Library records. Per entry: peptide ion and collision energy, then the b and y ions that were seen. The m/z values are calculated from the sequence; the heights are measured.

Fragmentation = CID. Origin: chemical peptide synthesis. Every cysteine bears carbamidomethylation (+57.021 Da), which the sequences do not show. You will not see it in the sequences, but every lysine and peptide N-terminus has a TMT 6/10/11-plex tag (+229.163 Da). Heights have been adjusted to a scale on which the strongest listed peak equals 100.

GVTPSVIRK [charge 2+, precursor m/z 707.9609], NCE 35
287.192,24 "b1"|376.276,71 "y1"|386.260,51 "b2"|416.284,4 "y5(2+)"|464.811,13 "y6(2+)"|
487.308,56 "b3"|515.335,36 "y7(2+)"|520.327,22 "b8(2+)"|532.377,9 "y2"|564.869,4 "y8(2+)"|
584.361,4 "b4"|645.461,11 "y3"|671.393,13 "b5"|744.529,9 "y4"|770.461,16 "b6"|
831.561,4 "y5"|883.545,16 "b7"|928.614,100 "y6"|1029.662,67 "y7"|1039.646,42 "b8"|
1128.730,13 "y8"

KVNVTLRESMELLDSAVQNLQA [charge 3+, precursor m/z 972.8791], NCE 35
331.198,1 "y3"|400.773,1 "b3(2+)"|445.241,2 "y4"|450.308,1 "b4(2+)"|500.831,2 "b5(2+)"|
557.373,3 "b6(2+)"|573.299,15 "y5"|587.428,6 "b1"|635.424,4 "b7(2+)"|672.367,4 "y6"|
686.497,3 "b2"|699.945,20 "b8(2+)"|743.405,19 "y7"|800.539,4 "b3"|808.982,9 "b10(2+)"|
830.437,7 "y8"|873.503,14 "b11(2+)"|899.608,4 "b4"|902.449,5 "y16(2+)"|930.045,28 "b12(2+)"|
945.464,100 "y9"|958.991,7 "y17(2+)"|986.587,24 "b13(2+)"|1000.656,3 "b5"|1009.515,1 "y18(2+)"|
1044.100,44 "b14(2+)"|1058.548,5 "y10"|1087.616,12 "b15(2+)"|1113.740,8 "b6"|1116.070,3 "y20(2+)"|
1123.135,28 "b16(2+)"|1171.632,6 "y11"|1172.669,59 "b17(2+)"|1236.698,32 "b18(2+)"|1269.841,2 "b7"|
1293.720,21 "b19(2+)"|1300.674,3 "y12"|1350.262,34 "b20(2+)"|1398.883,4 "b8"|1518.747,2 "y14"|
1616.956,1 "b10"

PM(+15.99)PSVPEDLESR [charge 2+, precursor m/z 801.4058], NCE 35
262.151,38 "y2"|474.258,12 "b2"|504.278,100 "y4"|619.305,25 "y5"|757.412,38 "b5"|
845.400,38 "y7"|983.507,12 "b7"|1098.534,75 "b8"|1128.553,50 "y10"|1340.661,38 "b10"

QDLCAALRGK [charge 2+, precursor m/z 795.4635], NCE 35
358.229,13 "b1"|376.276,17 "y1"|433.297,20 "y2"|473.256,73 "b2"|502.797,2 "y7(2+)"|
559.339,100 "y8(2+)"|579.319,12 "b8(2+)"|586.340,15 "b3"|589.398,12 "y3"|607.829,7 "b9(2+)"|
616.853,28 "y9(2+)"|702.482,13 "y4"|746.370,24 "b4"|773.519,65 "y5"|817.408,11 "b5"|
844.557,10 "y6"|888.445,13 "b6"|1001.529,14 "b7"|1004.587,13 "y7"|1117.671,65 "y8"|
1157.630,18 "b8"|1214.651,8 "b9"|1232.698,29 "y9"

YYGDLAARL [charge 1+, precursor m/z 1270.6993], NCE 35
393.234,5 "b1"|430.277,22 "y4"|543.361,100 "y5"|556.297,9 "b2"|613.318,5 "b3"|
658.388,3 "y6"|715.410,3 "y7"|728.345,82 "b4"|841.429,32 "b5"|878.473,5 "y8"|
912.466,49 "b6"|983.504,37 "b7"|1139.605,57 "b8"

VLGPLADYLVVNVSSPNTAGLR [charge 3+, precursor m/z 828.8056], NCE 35
345.224,11 "y3"|416.262,7 "y4"|442.323,4 "b2"|517.309,7 "y5"|558.294,4 "y11(2+)"|
657.362,4 "y13(2+)"|709.481,39 "b5"|713.904,7 "y14(2+)"|728.405,100 "y7"|780.518,11 "b6"|
795.436,14 "y15(2+)"|815.437,79 "y8"|895.545,18 "b7"|902.469,82 "y9"|1001.537,11 "y10"|
1022.047,4 "y20(2+)"|1058.608,14 "b8"|1115.580,14 "y11"|1171.692,18 "b9"|1214.649,7 "y12"|
1270.761,18 "b10"|1369.829,11 "b11"

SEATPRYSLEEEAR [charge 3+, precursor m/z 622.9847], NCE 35
175.119,1 "y1"|246.156,18 "y2"|317.202,4 "b1"|375.199,12 "y3"|436.245,17 "b6(2+)"|
446.245,25 "b2"|498.735,4 "y8(2+)"|504.241,19 "y4"|517.282,12 "b3"|517.777,5 "b7(2+)"|
561.293,17 "b8(2+)"|576.786,3 "y9(2+)"|618.330,6 "b4"|633.284,7 "y5"|675.836,2 "y11(2+)"|
682.356,23 "b10(2+)"|711.355,32 "y12(2+)"|746.368,37 "y6"|775.876,6 "y13(2+)"|811.399,100 "b12(2+)"|
833.400,20 "y7"|846.918,27 "b13(2+)"|996.463,12 "y8"

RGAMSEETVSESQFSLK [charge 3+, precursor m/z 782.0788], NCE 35
323.189,1 "b4(2+)"|366.705,1 "b5(2+)"|376.276,40 "y1"|386.271,3 "b1"|426.263,1 "y5(2+)"|
489.360,32 "y2"|495.747,18 "b7(2+)"|514.330,1 "b3"|546.271,19 "b8(2+)"|576.392,84 "y3"|
577.816,22 "y8(2+)"|595.805,25 "b9(2+)"|639.321,25 "b10(2+)"|645.370,3 "b4"|677.874,2 "y10(2+)"|
703.843,55 "b11(2+)"|723.460,83 "y4"|732.402,3 "b5"|742.396,2 "y11(2+)"|811.388,100 "b13(2+)"|
850.433,1 "y13(2+)"|851.519,17 "y5"|861.445,4 "b6"|884.922,77 "b14(2+)"|928.438,42 "b15(2+)"|
938.551,33 "y6"|984.980,25 "b16(2+)"|990.488,6 "b7"|1067.593,10 "y7"|1091.535,6 "b8"|
1154.625,20 "y8"|1190.604,11 "b9"|1253.694,2 "y9"|1277.636,4 "b10"|1354.742,2 "y10"|
1406.678,12 "b11"|1483.784,1 "y11"|1493.710,2 "b12"|1621.769,2 "b13"

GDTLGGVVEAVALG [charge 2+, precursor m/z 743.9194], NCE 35
829.462,100 "b7"|928.530,100 "b8"|1227.678,100 "b11"

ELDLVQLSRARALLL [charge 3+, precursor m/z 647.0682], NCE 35
245.186,2 "y2"|359.213,5 "b1"|429.307,1 "y4"|450.293,2 "y8(2+)"|472.297,4 "b2"|
506.835,4 "y9(2+)"|570.864,3 "y10(2+)"|585.408,3 "y5"|587.324,58 "b3"|620.398,9 "y11(2+)"|
656.445,5 "y6"|676.940,100 "y12(2+)"|677.898,13 "b10(2+)"|700.408,26 "b4"|734.454,10 "y13(2+)"|
755.949,2 "b11(2+)"|791.467,17 "b12(2+)"|799.476,14 "b5"|812.547,2 "y7"|848.009,2 "b13(2+)"|
899.578,1 "y8"|904.551,2 "b14(2+)"|927.535,8 "b6"